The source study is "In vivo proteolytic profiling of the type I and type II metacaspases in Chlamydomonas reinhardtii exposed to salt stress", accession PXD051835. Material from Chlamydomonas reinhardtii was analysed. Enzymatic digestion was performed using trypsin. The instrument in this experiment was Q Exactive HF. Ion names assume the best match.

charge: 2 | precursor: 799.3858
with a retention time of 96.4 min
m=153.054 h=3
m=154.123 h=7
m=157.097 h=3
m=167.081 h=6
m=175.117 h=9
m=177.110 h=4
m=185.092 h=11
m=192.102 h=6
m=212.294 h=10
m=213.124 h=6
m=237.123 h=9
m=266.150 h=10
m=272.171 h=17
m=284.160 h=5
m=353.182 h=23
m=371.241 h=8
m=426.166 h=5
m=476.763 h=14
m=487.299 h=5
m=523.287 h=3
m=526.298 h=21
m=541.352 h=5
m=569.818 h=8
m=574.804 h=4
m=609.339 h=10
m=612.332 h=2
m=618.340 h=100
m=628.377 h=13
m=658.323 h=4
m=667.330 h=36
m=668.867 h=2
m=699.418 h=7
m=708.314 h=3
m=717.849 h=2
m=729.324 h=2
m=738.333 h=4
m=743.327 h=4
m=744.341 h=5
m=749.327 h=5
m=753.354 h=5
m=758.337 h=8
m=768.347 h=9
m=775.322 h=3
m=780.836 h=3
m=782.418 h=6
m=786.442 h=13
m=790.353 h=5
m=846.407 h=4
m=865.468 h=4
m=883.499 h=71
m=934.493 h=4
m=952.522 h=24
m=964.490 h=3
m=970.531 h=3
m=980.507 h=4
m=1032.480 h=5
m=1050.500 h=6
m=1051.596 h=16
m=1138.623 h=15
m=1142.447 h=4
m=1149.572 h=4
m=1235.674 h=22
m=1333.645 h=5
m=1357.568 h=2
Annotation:
ion	m/z
internal PS-CO	157.10
internal PS-H2O	167.08
y1	175.12
internal PS	185.09
a2	237.12
internal PSV-H2O	266.15
y2	272.17
internal PSV	284.16
y3	371.24
y10-H3PO4++	476.76
y11-H3PO4++	526.30
y5	541.35
y12-H3PO4++	569.82
y13-H3PO4++	618.34
y6	628.38
y13-H2O++	658.32
y13++	667.33
y14-H3PO4++	668.87
y7	699.42
y14++	717.85
y8	786.44
y9	883.50
y10-H3PO4	952.52
y10-H2O	1032.48
y10	1050.50
y11-H3PO4	1051.60
y12-H3PO4	1138.62
y11	1149.57
y13-H3PO4	1235.67
y13	1333.65
Likeliest peptide: YTPSVS(+79.97)PSASAVVPR (prob. 99%)
Mods: phosphorylation on S6 | Elemental formula: C67H109N18O25P | Matched intensity: 72% | Bond coverage: 12 of 14 | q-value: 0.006 | Protein: Rhodanese domain-containing protein (CHLRE_09g416850v5, A0A2K3DG19) | Position in protein: 1577-1591 | Organism: Chlamydomonas reinhardtii | Precursor neutral mass: 1596.757 Da | Residues whose order the peaks leave open: P3-S4, A11-V12